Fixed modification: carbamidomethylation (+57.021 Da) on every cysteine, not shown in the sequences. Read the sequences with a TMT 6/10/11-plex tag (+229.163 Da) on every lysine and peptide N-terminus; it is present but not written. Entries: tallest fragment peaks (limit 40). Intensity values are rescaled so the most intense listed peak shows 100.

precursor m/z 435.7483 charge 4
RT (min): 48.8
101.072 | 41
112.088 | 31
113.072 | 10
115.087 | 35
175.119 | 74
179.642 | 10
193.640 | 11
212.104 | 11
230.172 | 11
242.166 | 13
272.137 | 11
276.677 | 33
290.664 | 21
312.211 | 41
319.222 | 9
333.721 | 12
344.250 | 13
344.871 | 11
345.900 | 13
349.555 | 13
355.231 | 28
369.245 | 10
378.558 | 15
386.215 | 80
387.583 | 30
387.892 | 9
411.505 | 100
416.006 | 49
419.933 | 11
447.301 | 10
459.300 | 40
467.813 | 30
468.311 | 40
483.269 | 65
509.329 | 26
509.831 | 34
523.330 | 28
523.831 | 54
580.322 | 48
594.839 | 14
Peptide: RPS(ph)LLRQPPPNR, probability 99%
Chemical formula: C70[13C]4H128N24[15N]O21P | Precursor mass error: +4.7 ppm | Explained intensity: 42% | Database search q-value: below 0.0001 | Protein's organism: Mus musculus | Measured neutral mass: 1738.964 Da
Assigned peaks:
175.12: y1
386.22: y3
483.27: y4
580.32: y5
290.66: y5^2+
193.64: b1^2+
242.17: b2^2+
344.87: b6^3+
272.14: y2-17
276.68: b3-98^2+
467.81: b6-98^2+
101.07: Imm-Q
112.09: Imm-R-17
230.17: whole tag

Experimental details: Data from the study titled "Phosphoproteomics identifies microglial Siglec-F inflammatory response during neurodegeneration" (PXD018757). Origin (species): Mus musculus. The sample: method: TMT labelled, phosphopeptide enrichment, LC-MS/MS. The protease here was trypsin. Fragmented by HCD.